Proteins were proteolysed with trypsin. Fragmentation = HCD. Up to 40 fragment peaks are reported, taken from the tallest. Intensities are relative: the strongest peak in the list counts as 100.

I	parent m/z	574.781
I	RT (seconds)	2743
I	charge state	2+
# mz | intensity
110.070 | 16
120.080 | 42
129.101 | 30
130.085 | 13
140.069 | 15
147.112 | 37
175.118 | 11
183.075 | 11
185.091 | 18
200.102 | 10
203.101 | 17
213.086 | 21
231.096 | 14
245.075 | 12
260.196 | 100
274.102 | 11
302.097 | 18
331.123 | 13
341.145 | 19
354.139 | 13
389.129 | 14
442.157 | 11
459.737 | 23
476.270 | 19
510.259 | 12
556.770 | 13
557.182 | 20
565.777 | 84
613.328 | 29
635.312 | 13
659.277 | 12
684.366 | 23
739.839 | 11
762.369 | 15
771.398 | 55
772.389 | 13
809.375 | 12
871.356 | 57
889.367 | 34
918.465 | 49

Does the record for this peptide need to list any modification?
No reportable modification.

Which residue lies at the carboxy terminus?
K = lysine.

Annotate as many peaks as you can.
y1+ 147.112 | y2+ 260.196 | y4+ 476.270 | y5+ 613.328 | y6+ 684.366 | y7+ 771.398 | y8+ 918.465 | y8++ 459.737 | y9++ 510.259 | b2+ 231.096 | b8+ 889.367 | y1-H2O+ 129.101 | y1-NH3+ 130.085 | b2-H2O+ 213.086 | b8-H2O+ 871.356 | a2+ 203.101 | prec-H2O++ 565.777 | internal-HTD 354.139 | imm(H) 110.070 | imm(F) 120.080

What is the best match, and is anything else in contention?
  ETFSAHTDLK 0.99

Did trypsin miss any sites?
No missed sites.

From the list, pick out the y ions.
y1, y2, y4, y5, y6, y7, y8 and y9.